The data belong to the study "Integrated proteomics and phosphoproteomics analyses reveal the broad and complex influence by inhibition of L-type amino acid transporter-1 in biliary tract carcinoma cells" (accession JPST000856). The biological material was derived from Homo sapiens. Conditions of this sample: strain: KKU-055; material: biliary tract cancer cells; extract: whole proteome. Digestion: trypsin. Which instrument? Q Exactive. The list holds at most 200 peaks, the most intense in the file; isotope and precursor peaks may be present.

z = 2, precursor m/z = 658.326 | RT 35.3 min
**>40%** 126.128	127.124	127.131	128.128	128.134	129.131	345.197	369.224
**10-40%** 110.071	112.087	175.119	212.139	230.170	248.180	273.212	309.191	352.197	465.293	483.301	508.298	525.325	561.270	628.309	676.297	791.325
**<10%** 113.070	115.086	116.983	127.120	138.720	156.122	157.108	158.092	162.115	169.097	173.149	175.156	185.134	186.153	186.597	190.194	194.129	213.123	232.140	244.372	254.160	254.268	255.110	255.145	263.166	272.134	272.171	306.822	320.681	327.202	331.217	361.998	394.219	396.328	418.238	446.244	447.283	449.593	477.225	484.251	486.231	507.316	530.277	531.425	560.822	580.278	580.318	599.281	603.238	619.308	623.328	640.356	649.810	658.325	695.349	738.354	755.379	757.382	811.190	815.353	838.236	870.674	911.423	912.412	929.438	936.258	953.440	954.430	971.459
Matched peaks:
112.087  Imm-R-NH3
126.128  tag reporter
127.120  tag reporter
127.124  tag reporter
127.131  tag reporter
128.128  tag reporter
128.134  tag reporter
129.131  tag reporter
157.108  y1-H2O
158.092  y1-NH3
175.119  y1
230.170  whole tag
254.160  y2-H2O
255.145  y2-NH3
263.166  y4²⁺
272.134  int. DR
272.171  y2
320.681  y5²⁺
345.197  b1
352.197  y3-NH3
369.224  y3
446.244  b2
477.225  y8-H2O²⁺
486.231  y8²⁺
507.316  y4-H2O
508.298  y4-NH3
525.325  y4
561.270  b3
623.328  y5-NH3
640.356  y5
649.810  prec-NH3²⁺
658.325  prec²⁺
676.297  b4
738.354  y6-NH3
755.379  y6
791.325  b5
953.440  y8-H2O
954.430  y8-NH3
971.459  y8
Match: [TMT6plex]-N[Deamidated]TDDDRPPR [almost certain, 99%]
Mods: a TMT 6/10/11-plex tag on the N-terminus and deamidation on N1
Share of listed intensity explained: 69%
Bonds covered: 8 of 8
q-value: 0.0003